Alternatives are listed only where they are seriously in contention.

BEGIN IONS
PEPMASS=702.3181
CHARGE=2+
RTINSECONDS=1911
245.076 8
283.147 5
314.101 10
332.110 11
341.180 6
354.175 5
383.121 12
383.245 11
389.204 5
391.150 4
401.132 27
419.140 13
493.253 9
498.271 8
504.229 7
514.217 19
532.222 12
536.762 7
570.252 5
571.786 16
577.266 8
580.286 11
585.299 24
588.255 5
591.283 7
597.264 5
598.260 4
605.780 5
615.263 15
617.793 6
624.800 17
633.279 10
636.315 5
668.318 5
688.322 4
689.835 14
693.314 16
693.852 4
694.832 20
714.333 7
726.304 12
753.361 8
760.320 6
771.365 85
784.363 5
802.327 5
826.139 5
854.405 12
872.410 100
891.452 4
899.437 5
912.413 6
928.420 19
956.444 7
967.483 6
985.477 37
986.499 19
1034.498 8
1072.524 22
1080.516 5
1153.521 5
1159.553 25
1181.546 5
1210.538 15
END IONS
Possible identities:
1. DESSLTGESDHVK | near certain
Theoretical neutral mass: 1402.6212 Da; Precursor error: +0.3 ppm; Matched intensity: 64%; Cleavage: one end was not made by the enzyme
Matched peaks: 383.245 y(3) +HVK; 498.271 y(4) +D; 585.299 y(5) +S; 714.333 y(6) +E; 771.365 y(7) +G; 872.410 y(8) +T; 985.477 y(9) +L; 493.253 y(9)²⁺; 1072.524 y(10) +S; 536.762 y(10)²⁺; 1159.553 y(11) +S; 580.286 y(11)²⁺; 245.076 b(2) +DE; 332.110 b(3) +S; 419.140 b(4) +S; 532.222 b(5) +L; 633.279 b(6) +T; 753.361 y(7)-H2O; 854.405 y(8)-H2O; 967.483 y(9)-H2O; 314.101 b(3)-H2O; 401.132 b(4)-H2O; 514.217 b(5)-H2O; 615.263 b(6)-H2O; 504.229 a(5); 693.314 precursor-H2O²⁺; 389.204 internal SSLT

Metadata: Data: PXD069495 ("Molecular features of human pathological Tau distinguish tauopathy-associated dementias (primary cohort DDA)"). The material is from Homo sapiens. Recorded for this sample: material: cerebral cortex; clinical group: Alzheimer disease; extract: sarkosyl-insoluble fraction. The peptides result from digestion with trypsin. Acquisition was done on timsTOF Pro.